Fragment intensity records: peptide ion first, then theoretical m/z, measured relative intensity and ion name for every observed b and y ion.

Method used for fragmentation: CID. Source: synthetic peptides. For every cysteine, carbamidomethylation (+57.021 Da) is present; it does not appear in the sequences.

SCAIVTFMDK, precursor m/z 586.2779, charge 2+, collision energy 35
248.070|24.0 b2+
262.140|5.0 y2+
319.107|39.0 b3+
393.180|6.0 y3+
432.191|30.0 b4+
531.260|22.0 b5+
540.249|19.0 y4+
542.762|7.0 y9++
632.307|8.0 b6+
641.296|52.0 y5+
740.365|100.0 y6+
779.376|3.0 b7+
853.449|58.0 y7+
910.416|4.0 b8+
924.486|96.0 y8+
1025.443|4.0 b9+

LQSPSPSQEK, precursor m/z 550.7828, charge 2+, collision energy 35
242.150|34.6 b2+
294.653|3.7 y5++
329.182|18.5 b3+
430.211|7.4 y8++
494.241|4.9 y9++
513.267|2.5 b5+
588.299|4.9 y5+
675.331|1.2 y6+
772.384|48.1 y7+
825.410|1.2 b8+
859.416|100.0 y8+
954.453|2.5 b9+

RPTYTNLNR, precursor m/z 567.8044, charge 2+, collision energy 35
175.119|12.0 y1+
254.161|12.0 b2+
423.727|8.0 b7++
480.749|8.0 b8++
489.754|24.0 y8++
516.289|8.0 y4+
518.272|12.0 b4+
617.337|8.0 y5+
619.320|8.0 b5+
733.363|24.0 b6+
780.400|12.0 y6+
846.447|24.0 b7+
881.448|16.0 y7+
960.490|48.0 b8+
978.500|100.0 y8+

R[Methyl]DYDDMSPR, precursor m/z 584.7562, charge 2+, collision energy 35
175.119|6.0 y1+
272.172|29.0 y2+
282.624|6.0 b4++
286.151|30.0 b2+
303.139|4.0 y5++
340.138|6.0 b5++
359.204|2.0 y3+
360.653|3.0 y6++
442.184|16.0 y7++
449.214|8.0 b3+
490.244|100.0 y4+
499.698|16.0 y8++
564.241|82.0 b4+
605.271|29.0 y5+
679.268|94.0 b5+
720.298|5.0 y6+
810.309|5.0 b6+
883.361|49.0 y7+
897.341|32.0 b7+
994.393|9.0 b8+
998.388|18.0 y8+

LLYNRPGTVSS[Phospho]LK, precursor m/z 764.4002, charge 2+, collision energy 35
227.175|2.0 b2+
260.197|9.0 y2+
357.675|2.0 y6++
386.186|4.0 y7++
390.239|3.0 b3+
427.195|6.0 y3+
434.712|4.0 y8++
458.256|1.0 b8++
504.282|7.0 b4+
507.790|3.0 b9++
512.763|3.0 y9++
514.227|9.0 y4+
551.306|4.0 b10++
569.784|11.0 y10++
613.296|8.0 y5+
634.805|10.0 b11++
651.316|40.0 y11++
660.383|100.0 b5+
691.347|25.0 b12++
707.858|28.0 y12++
714.343|7.0 y6+
771.365|3.0 y7+
814.457|6.0 b7+
868.418|63.0 y8+
915.505|12.0 b8+
1014.573|38.0 b9+
1024.519|7.0 y9+
1101.605|10.0 b10+
1138.562|2.0 y10+
1268.604|3.0 b11+
1301.625|9.0 y11+
1381.688|4.0 b12+

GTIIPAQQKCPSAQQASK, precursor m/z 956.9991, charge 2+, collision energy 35
385.245|3.0 b4+
433.241|2.0 y4+
553.334|6.0 b6+
561.299|2.0 y5+
632.336|2.0 y6+
680.836|1.0 y12++
681.393|3.0 b7+
719.368|2.0 y7+
764.880|100.0 y14++
809.452|3.0 b8+
816.421|19.0 y8+
821.422|18.0 y15++
937.547|2.0 b9+
976.452|14.0 y9+
1097.577|6.0 b10+
1104.547|7.0 y10+
1232.605|3.0 y11+
1352.699|1.0 b13+
1528.754|19.0 y14+

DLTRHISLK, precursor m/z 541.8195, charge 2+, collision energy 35
229.118|2.0 b2+
243.637|3.0 b4++
260.197|11.0 y2+
299.190|2.0 y5++
312.167|3.0 b5++
330.166|2.0 b3+
347.229|19.0 y3+
368.709|5.0 b6++
377.240|2.0 y6++
412.225|28.0 b7++
427.764|8.0 y7++
460.313|17.0 y4+
468.767|18.0 b8++
484.306|100.0 y8++
486.267|9.0 b4+
597.372|6.0 y5+
623.326|12.0 b5+
736.410|31.0 b6+
753.473|5.0 y6+
823.442|22.0 b7+
854.521|7.0 y7+
936.526|41.0 b8+